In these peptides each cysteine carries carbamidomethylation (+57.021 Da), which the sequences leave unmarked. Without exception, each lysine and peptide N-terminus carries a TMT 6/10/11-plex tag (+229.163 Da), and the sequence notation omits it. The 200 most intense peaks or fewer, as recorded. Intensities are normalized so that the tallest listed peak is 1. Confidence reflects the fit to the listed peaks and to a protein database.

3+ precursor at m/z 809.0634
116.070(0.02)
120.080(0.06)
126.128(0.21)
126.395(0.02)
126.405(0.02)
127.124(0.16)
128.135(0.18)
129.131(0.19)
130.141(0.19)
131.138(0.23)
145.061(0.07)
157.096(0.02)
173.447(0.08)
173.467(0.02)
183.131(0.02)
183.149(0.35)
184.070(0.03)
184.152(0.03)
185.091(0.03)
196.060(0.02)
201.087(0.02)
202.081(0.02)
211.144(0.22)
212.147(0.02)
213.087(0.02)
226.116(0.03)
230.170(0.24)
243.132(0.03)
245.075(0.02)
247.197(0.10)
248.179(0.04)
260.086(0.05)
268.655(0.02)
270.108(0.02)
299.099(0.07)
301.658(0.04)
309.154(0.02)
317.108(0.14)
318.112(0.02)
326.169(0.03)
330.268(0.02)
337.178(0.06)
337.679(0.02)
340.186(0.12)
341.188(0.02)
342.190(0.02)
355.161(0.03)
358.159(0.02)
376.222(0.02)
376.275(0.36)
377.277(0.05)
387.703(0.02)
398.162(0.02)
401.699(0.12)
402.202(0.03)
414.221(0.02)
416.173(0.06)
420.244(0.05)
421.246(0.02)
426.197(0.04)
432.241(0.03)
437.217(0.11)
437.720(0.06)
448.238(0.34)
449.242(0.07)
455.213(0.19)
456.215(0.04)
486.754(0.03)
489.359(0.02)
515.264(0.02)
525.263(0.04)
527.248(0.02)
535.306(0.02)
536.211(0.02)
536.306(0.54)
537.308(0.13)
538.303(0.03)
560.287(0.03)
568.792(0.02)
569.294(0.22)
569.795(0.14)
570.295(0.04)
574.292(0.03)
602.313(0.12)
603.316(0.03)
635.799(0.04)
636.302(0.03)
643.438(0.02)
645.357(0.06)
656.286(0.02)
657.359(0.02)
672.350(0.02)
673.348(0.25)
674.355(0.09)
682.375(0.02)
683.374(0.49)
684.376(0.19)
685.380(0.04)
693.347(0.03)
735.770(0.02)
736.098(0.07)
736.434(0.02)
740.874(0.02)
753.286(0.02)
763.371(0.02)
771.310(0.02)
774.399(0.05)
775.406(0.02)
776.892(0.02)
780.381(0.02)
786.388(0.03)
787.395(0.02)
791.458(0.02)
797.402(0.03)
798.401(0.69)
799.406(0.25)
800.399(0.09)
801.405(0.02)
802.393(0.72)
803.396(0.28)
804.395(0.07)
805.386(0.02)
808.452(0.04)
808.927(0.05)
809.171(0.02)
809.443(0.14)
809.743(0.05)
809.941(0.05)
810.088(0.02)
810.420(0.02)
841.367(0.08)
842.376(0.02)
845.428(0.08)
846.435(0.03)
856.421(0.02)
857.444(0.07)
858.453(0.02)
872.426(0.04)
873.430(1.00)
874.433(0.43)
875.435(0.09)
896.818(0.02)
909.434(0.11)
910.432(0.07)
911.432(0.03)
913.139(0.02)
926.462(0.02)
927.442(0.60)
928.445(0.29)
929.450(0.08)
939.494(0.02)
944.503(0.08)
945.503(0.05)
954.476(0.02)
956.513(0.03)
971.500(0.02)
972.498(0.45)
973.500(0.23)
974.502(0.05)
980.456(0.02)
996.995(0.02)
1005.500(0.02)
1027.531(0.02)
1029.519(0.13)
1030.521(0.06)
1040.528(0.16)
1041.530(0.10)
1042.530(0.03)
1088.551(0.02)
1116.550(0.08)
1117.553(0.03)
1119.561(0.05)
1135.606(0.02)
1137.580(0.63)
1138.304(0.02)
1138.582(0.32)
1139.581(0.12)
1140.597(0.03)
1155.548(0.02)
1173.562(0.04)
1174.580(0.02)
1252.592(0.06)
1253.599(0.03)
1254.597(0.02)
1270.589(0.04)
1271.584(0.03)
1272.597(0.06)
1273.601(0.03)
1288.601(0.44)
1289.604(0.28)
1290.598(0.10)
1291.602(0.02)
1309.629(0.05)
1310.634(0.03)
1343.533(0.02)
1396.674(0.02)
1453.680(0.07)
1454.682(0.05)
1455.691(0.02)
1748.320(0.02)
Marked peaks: 376.275 y1 | 536.306 y2 | 268.655 y2++ | 683.374 y3 | 798.401 y4 | 927.442 y5 | 1040.528 y6 | 1137.580 y7 | 569.294 y7++ | 1309.629 y9 | 1453.680 y11 | 448.238 b1 | 602.313 b3 | 673.348 b4 | 802.393 b5 | 873.430 b6 | 972.498 b7 | 1029.519 b8 | 1116.550 b9 | 1173.562 b10 | 1288.601 b11 | 909.434 y5-H2O | 1119.561 y7-H2O | 560.287 y7-H2O++ | 1270.589 b11-H2O | 420.244 a1 | 645.357 a4 | 774.399 a5 | 944.503 a7 | 1088.551 a9 | 145.061 GS internal | 157.096 VG internal | 183.149 PL-CO internal | 184.070 GSG-H2O internal | 185.091 DP-CO internal | 201.087 AE internal | 202.081 GSG internal | 211.144 PL internal | 213.087 DP internal | 226.116 PGA internal | 243.132 LE internal | 245.075 ED internal | 260.086 SGD internal | 270.108 GDP internal | 317.108 GSGD internal | 326.169 DPL internal | 340.186 PLE internal | 355.161 PGAE internal | 358.159 LED internal | 426.197 PGAEA internal | 455.213 DPLE internal | 525.263 PGAEAV internal | 120.080 Imm-F | 230.170 whole tag | 126.128 reporter ion | 127.124 reporter ion | 128.135 reporter ion | 129.131 reporter ion | 130.141 reporter ion | 131.138 reporter ion | 184.152 PL-CO internal 13C | 212.147 PL internal 13C | 318.112 GSGD internal 13C | 341.188 PLE internal 13C | 377.277 y1 13C | 421.246 a1 13C | 449.242 b1 13C | 456.215 DPLE internal 13C | 537.308 y2 13C | 569.795 y7++ 13C | 570.295 y7++ 13C2 | 603.316 b3 13C | 674.355 b4 13C | 684.376 y3 13C | 685.380 y3 13C2 | 775.406 a5 13C | 799.406 y4 13C | 803.396 b5 13C | 804.395 b5 13C2 | 874.433 b6 13C | 875.435 b6 13C2 | 910.432 y5-H2O 13C | 911.432 y5-H2O 13C2 | 928.445 y5 13C | 929.450 y5 13C2 | 945.503 a7 13C | 973.500 b7 13C | 974.502 b7 13C2 | 1030.521 b8 13C | 1041.530 y6 13C | 1042.530 y6 13C2 | 1117.553 b9 13C | 1138.582 y7 13C | 1139.581 y7 13C2 | 1271.584 b11-H2O 13C | 1289.604 b11 13C | 1290.598 b11 13C2 | 1291.602 b11 13C3 | 1310.634 y9 13C | 1454.682 y11 13C | 1455.691 y11 13C2
Assignment: W[Dioxidation]PGAEAVGSGDPLEDFCK
Est. probability: 90%
Molecular formula: C101[13C]8H163N23[15N]2O35S
Intensity explained: 82%
Measured neutral mass: 2424.168 Da
Order not fixed by the main ion series: P2-G3

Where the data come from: Species of origin: Arabidopsis thaliana. Experimental condition: material: seedling. The peptides result from digestion with trypsin. MS2 spectra: HCD, acquired on Q Exactive.